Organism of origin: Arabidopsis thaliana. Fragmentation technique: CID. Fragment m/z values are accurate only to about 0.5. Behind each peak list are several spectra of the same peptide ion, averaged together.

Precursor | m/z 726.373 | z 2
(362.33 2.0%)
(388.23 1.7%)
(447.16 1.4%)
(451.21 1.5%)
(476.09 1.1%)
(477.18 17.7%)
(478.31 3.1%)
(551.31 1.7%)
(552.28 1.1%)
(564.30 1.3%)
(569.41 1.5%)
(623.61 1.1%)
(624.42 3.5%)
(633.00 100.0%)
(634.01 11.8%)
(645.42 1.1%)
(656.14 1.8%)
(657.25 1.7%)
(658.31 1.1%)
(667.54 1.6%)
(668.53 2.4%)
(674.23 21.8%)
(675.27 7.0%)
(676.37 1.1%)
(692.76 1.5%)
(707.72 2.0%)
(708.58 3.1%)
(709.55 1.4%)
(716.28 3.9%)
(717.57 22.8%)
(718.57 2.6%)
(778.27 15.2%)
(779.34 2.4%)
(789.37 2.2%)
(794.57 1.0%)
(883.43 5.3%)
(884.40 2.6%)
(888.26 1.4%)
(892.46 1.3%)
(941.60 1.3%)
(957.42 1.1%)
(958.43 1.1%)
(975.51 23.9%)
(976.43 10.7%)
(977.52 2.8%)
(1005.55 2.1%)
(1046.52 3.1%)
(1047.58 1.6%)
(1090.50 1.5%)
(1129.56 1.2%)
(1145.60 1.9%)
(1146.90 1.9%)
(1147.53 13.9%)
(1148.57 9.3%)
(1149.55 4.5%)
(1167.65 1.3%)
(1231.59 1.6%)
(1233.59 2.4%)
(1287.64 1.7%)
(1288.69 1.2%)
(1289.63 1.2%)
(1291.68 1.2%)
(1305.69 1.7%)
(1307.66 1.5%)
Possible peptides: {"[iTRAQ8plex]-GDSVDNLSNAR": 0.99}
Formula: C51[13C]7H98N19[15N]O23; Calculated mass: 1450.7319 Da; Share of listed intensity explained: 37%; Backbone bonds with an ion: 5 of 10; Protein's organism: Arabidopsis thaliana; Residues whose order the peaks leave open: S3-V4, N6-L7, S8-R11
Peak assignments:
362.33 → b(1)
477.18 → b(2)
478.31 → b(2) M+1
674.23 → y(6)
675.27 → y(6) M+1
717.57 → parent-H2O^2+
778.27 → b(5)
779.34 → b(5) M+1
789.37 → y(7)
975.51 → y(9)
976.43 → y(9) M+1
1005.55 → b(7)